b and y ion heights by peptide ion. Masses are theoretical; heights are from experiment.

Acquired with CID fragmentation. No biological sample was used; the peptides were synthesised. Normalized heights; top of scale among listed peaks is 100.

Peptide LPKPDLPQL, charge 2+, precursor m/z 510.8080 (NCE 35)
	211.144, 8.0 (b_2)
	260.160, 6.0 (y_2)
	339.239, 17.0 (b_3)
	357.213, 76.0 (y_3)
	381.231, 5.0 (b_7++)
	405.740, 6.0 (y_7++)
	436.292, 52.0 (b_4)
	445.261, 100.0 (b_8++)
	454.266, 97.0 (y_8++)
	470.297, 16.0 (y_4)
	551.319, 27.0 (b_5)
	664.403, 92.0 (b_6)
	682.377, 25.0 (y_6)
	761.456, 12.0 (b_7)
	810.472, 15.0 (y_7)
	889.514, 17.0 (b_8)
	907.525, 9.0 (y_8)

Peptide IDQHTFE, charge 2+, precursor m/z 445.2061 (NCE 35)
	148.060, 48.0 (y_1)
	229.118, 47.0 (b_2)
	295.129, 25.0 (y_2)
	298.145, 2.0 (b_5++)
	331.151, 3.0 (y_5++)
	357.177, 53.0 (b_3)
	371.680, 23.0 (b_6++)
	388.664, 31.0 (y_6++)
	396.177, 9.0 (y_3)
	494.236, 15.0 (b_4)
	533.235, 12.0 (y_4)
	595.283, 24.0 (b_5)
	661.294, 65.0 (y_5)
	742.352, 100.0 (b_6)
	776.321, 81.0 (y_6)

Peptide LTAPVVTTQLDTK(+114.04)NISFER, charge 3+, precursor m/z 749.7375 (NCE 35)
	269.635, 1.0 (y_4++)
	451.230, 2.0 (y_3)
	504.267, 2.0 (y_7++)
	538.262, 10.0 (y_4)
	554.791, 6.0 (y_8++)
	581.366, 2.0 (b_6)
	612.304, 3.0 (y_9++)
	651.346, 2.0 (y_5)
	668.846, 3.0 (y_10++)
	732.876, 2.0 (y_11++)
	765.389, 5.0 (y_6)
	783.461, 4.0 (b_8)
	833.923, 10.0 (y_13++)
	855.475, 1.0 (b_15++)
	883.458, 9.0 (y_14++)
	932.992, 4.0 (y_15++)
	972.525, 3.0 (b_17++)
	1017.037, 100.0 (y_17++)
	1067.561, 5.0 (y_18++)
	1108.575, 1.0 (y_8)
	1223.601, 1.0 (y_9)

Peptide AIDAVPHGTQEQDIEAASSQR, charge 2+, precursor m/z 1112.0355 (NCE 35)
	371.193, 3.0 (b_4)
	470.261, 1.0 (b_5)
	477.242, 6.0 (y_4)
	548.279, 6.0 (y_5)
	560.275, 2.0 (b_11++)
	619.316, 8.0 (y_6)
	624.304, 2.0 (b_12++)
	704.373, 3.0 (b_7)
	748.358, 6.0 (y_7)
	760.353, 2.0 (y_14++)
	761.394, 3.0 (b_8)
	828.882, 9.0 (y_15++)
	838.400, 2.0 (b_16++)
	861.442, 16.0 (y_8)
	862.442, 5.0 (b_9)
	877.409, 100.0 (y_16++)
	926.943, 10.0 (y_17++)
	960.950, 4.0 (b_19++)
	962.461, 18.0 (y_18++)
	976.469, 5.0 (y_9)
	990.500, 4.0 (b_10)
	1019.975, 13.0 (y_19++)
	1076.517, 5.0 (y_20++)
	1104.528, 1.0 (y_10)
	1233.571, 7.0 (y_11)
	1247.601, 2.0 (b_12)
	1361.629, 4.0 (y_12)
	1362.628, 9.0 (b_13)
	1462.677, 8.0 (y_13)
	1475.713, 4.0 (b_14)
	1519.698, 23.0 (y_14)
	1604.755, 10.0 (b_15)
	1656.757, 2.0 (y_15)
	1675.792, 4.0 (b_16)
	1746.829, 4.0 (b_17)
	1753.810, 53.0 (y_16)

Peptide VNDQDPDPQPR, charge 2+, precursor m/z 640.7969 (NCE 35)
	214.119, 3.0 (b_2)
	272.172, 20.0 (y_2)
	329.146, 6.0 (b_3)
	400.230, 2.0 (y_3)
	457.204, 9.0 (b_4)
	497.283, 77.0 (y_4)
	534.241, 6.0 (y_9++)
	572.231, 63.0 (b_5)
	591.263, 9.0 (y_10++)
	612.310, 13.0 (y_5)
	669.284, 1.0 (b_6)
	709.363, 100.0 (y_6)
	784.311, 44.0 (b_7)
	824.390, 26.0 (y_7)
	881.364, 2.0 (b_8)
	952.448, 8.0 (y_8)
	1009.422, 24.0 (b_9)
	1067.475, 15.0 (y_9)

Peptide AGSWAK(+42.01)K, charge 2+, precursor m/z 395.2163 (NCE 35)
	129.066, 13.0 (b_2)
	147.113, 27.0 (y_1)
	216.098, 14.0 (b_3)
	287.671, 1.0 (y_4++)
	317.218, 11.0 (y_2)
	322.164, 100.0 (b_6++)
	331.187, 63.0 (y_5++)
	359.698, 9.0 (y_6++)
	388.255, 54.0 (y_3)
	402.177, 2.0 (b_4)
	473.214, 3.0 (b_5)
	574.335, 43.0 (y_4)
	643.320, 29.0 (b_6)
	661.367, 37.0 (y_5)
	718.388, 9.0 (y_6)

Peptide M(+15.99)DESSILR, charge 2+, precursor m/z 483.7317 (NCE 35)
	175.119, 22.8 (y_1)
	244.663, 7.0 (y_4++)
	263.070, 43.8 (b_2)
	288.203, 38.6 (y_2)
	392.112, 52.6 (b_3)
	401.287, 24.6 (y_3)
	488.319, 5.3 (y_4)
	566.176, 21.1 (b_5)
	575.351, 100.0 (y_5)
	679.260, 3.5 (b_6)
	704.394, 63.1 (y_6)
	792.344, 8.8 (b_7)
	819.421, 17.5 (y_7)

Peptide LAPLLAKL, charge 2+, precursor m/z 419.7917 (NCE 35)
	132.102, 3.0 (y_1)
	185.128, 14.0 (b_2)
	260.197, 1.0 (y_2)
	327.731, 100.0 (y_6++)
	331.234, 3.0 (y_3)
	354.244, 12.0 (b_7++)
	363.250, 5.0 (y_7++)
	395.265, 1.0 (b_4)
	444.318, 2.0 (y_4)
	508.349, 2.0 (b_5)
	579.386, 5.0 (b_6)
	654.455, 32.0 (y_6)
	707.481, 10.0 (b_7)
	725.492, 2.0 (y_7)

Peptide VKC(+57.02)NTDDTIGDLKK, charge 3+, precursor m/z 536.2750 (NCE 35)
	194.604, 1.0 (b_3++)
	228.171, 2.0 (b_2)
	251.626, 1.0 (b_4++)
	275.208, 5.0 (y_2)
	280.674, 3.0 (y_5++)
	302.150, 2.0 (b_5++)
	337.216, 11.0 (y_6++)
	359.663, 3.0 (b_6++)
	387.740, 12.0 (y_7++)
	388.201, 22.0 (b_3)
	417.177, 9.0 (b_7++)
	445.253, 32.0 (y_8++)
	467.700, 24.0 (b_8++)
	502.244, 15.0 (b_4)
	503.319, 23.0 (y_4)
	524.242, 72.0 (b_9++)
	552.753, 4.0 (b_10++)
	553.290, 9.0 (y_10++)
	560.340, 100.0 (y_5)
	603.292, 9.0 (b_5)
	610.312, 6.0 (y_11++)
	673.424, 32.0 (y_6)
	690.327, 8.0 (y_12++)
	718.319, 17.0 (b_6)
	730.856, 9.0 (b_13++)
	754.375, 12.0 (y_13++)
	774.472, 11.0 (y_7)
	833.346, 13.0 (b_7)
	889.499, 3.0 (y_8)
	934.393, 20.0 (b_8)
	1004.526, 1.0 (y_9)
	1047.478, 1.0 (b_9)
	1332.610, 2.0 (b_12)

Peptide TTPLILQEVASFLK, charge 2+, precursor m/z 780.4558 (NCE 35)
	260.197, 2.0 (y_2)
	407.265, 5.0 (y_3)
	413.239, 2.0 (b_4)
	494.297, 18.0 (y_4)
	517.798, 2.0 (y_9++)
	526.324, 3.0 (b_5)
	565.334, 6.0 (y_5)
	639.408, 3.0 (b_6)
	664.403, 3.0 (y_6)
	679.408, 100.0 (y_12++)
	767.466, 2.0 (b_7)
	793.445, 4.0 (y_7)
	896.509, 2.0 (b_8)
	921.504, 5.0 (y_8)
	995.577, 2.0 (b_9)
	1034.588, 9.0 (y_9)
	1066.614, 5.0 (b_10)
	1147.672, 4.0 (y_10)
	1153.646, 1.0 (b_11)
	1357.809, 3.0 (y_12)
	1413.799, 2.0 (b_13)